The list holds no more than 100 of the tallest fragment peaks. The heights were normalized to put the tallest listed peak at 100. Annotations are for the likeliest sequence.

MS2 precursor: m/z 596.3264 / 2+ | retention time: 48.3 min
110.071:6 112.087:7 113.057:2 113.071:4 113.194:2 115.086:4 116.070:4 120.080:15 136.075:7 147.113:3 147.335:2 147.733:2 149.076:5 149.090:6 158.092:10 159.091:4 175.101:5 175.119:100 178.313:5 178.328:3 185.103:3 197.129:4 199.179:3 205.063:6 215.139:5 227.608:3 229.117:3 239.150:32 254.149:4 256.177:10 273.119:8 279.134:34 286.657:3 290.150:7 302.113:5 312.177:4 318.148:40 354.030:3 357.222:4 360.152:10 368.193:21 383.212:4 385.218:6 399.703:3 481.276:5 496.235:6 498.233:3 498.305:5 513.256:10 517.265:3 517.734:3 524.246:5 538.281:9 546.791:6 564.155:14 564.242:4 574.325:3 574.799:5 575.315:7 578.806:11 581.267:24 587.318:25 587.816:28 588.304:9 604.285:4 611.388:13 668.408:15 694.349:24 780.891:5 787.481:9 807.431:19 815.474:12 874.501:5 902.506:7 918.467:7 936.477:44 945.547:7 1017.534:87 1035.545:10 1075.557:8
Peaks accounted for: y1 +R (175.119), y4 +FSD (524.246), y5 +G (581.267), y6 +L (694.349), y7 +L (807.431), y8 +E (936.477), y9^2 +R (546.791), b2 +VR (256.177), b3 +E (385.218), b4 +L (498.305), b5 +L (611.388), b6 +G (668.408), b7 +F (815.474), b8 +S (902.506), b9 +D (1017.534), y1-17 (158.092), y2-17 (273.119), y3-17 (360.152), y5-17 (564.242), y8-18 (918.467), y9-17 (1075.557), y9-17^2 (538.281), b2-17 (239.150), b3-17 (368.193), b4-17 (481.276), a3 (357.222), a7 (787.481), parent-18^2 (587.318), parent-17^2 (587.816), immonium R-17 (112.087), immonium F (120.080)
Top candidate: VRELLGFSDR
Estimated probability: 99%
Monoisotopic mass: 1190.6408 Da | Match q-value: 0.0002 | Neutral mass: 1190.638 Da

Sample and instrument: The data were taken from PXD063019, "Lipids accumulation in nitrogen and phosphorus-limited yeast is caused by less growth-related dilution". The study covers Yarrowia lipolytica and Rhodotorula toruloides. Sample conditions: strain: IFO0880; material: cells; method: label-free data-dependent acquisition, Orbitrap Fusion Lumos. The proteins had been digested by trypsin. Spectra were acquired by HCD fragmentation.